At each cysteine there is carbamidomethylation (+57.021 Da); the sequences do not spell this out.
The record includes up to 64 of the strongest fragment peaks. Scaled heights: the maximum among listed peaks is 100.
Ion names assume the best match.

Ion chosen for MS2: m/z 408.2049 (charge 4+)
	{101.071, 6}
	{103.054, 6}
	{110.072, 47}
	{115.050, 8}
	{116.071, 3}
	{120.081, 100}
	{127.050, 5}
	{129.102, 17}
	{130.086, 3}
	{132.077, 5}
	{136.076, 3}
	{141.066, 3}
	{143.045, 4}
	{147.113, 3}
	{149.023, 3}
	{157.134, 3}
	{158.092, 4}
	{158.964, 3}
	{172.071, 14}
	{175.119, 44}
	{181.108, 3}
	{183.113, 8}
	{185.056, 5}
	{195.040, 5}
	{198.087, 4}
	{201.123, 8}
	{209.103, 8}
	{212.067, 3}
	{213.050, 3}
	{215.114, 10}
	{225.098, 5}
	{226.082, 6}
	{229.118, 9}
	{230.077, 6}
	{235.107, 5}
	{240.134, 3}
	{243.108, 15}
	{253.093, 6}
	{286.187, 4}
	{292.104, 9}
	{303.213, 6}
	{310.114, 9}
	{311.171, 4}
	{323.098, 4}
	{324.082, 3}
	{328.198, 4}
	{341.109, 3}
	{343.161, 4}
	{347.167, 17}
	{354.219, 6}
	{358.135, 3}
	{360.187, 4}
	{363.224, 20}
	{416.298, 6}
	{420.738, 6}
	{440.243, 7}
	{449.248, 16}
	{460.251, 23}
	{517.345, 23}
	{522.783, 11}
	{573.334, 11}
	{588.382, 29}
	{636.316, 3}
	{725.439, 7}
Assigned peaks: 175.12 y1 +R, 303.21 y2 +K, 416.30 y3 +L, 517.35 y4 +T, 588.38 y5 +A, 725.44 y6 +H, 363.22 y6 2+, 420.74 y7 2+ +D, 449.25 y8 2+ +G, 522.78 y9 2+ +F, 229.12 b2 +LD, 343.16 b3 +N, 158.09 y1-NH3, 286.19 y2-NH3, 354.22 y6-H2O 2+, 440.24 y8-H2O 2+, 201.12 a2, 181.11 HA-CO internal, 209.10 HA internal, 225.10 DH-CO internal, 230.08 DN internal, 253.09 DH internal, 310.11 GDH internal, 358.14 DNQ internal, 101.07 imm(Q), 110.07 imm(H), 120.08 imm(F)
Possible peptides:
* LDNQDFGDHATLKR | 99%
Mods: none
Chemical formula: C69H108N22O24
Monoisotopic mass: 1628.7907 Da
Explained intensity: 63%
Bonds covered: 11 of 13
Protein: Alpha-2-antiplasmin (Serpinf2, Q61247)
Residues: 52-65
Organism: Mus musculus
Precursor neutral mass: 1628.790 Da
Stretches of unproven order: L1-D2, Q4-D5
Likely co-fragmented peptide: GGGALLGDR [z=2] - 115.05 b2, 172.07 b3, 243.11 b4, 347.17 y3, 460.25 y4, 573.33 y5

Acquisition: Sample origin: Mus musculus. Peptides were produced with trypsin as the protease. Acquired on Q Exactive.